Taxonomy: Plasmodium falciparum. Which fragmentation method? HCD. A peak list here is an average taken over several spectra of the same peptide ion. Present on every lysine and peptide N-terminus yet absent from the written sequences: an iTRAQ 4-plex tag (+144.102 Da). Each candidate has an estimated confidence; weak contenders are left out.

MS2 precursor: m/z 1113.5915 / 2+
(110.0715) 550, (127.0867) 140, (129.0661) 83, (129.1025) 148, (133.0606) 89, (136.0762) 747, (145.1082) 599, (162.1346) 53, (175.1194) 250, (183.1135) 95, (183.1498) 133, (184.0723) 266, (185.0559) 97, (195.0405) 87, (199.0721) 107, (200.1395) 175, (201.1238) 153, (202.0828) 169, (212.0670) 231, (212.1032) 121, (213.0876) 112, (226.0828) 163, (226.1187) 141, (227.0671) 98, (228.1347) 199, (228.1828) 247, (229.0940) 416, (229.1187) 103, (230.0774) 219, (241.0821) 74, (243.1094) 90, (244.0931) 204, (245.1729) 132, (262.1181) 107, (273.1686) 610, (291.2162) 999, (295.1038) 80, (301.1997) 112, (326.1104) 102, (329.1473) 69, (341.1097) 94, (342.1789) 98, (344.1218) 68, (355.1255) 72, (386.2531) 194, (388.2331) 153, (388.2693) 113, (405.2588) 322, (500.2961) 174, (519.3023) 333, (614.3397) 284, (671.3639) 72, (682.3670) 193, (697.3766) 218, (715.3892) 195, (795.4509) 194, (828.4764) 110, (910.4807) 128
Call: QINNTIFNNLDLYNNK
Est. probability: 99%
Modified residues: only the fixed ones
Molecular formula: C93[13C]6H156N26[15N]2O30
Fragment ions: 136.0762 imm Y, 145.1082 tag ion, 200.1395 internal IN-CO, 201.1238 internal LD-CO, 228.1347 internal IN, 229.0940 internal NN, 229.1187 internal LD, 245.1729 a(1), 262.1181 internal FN, 273.1686 b(1), 291.2162 y(1), 342.1789 internal INN, 386.2531 b(2), 388.2331 y(2)-NH3, 405.2588 y(2), 500.2961 b(3), 519.3023 y(3), 614.3397 b(4), 682.3670 y(4), 697.3766 b(5)-H2O, 715.3892 b(5), 795.4509 y(5), 828.4764 b(6), 910.4807 y(6)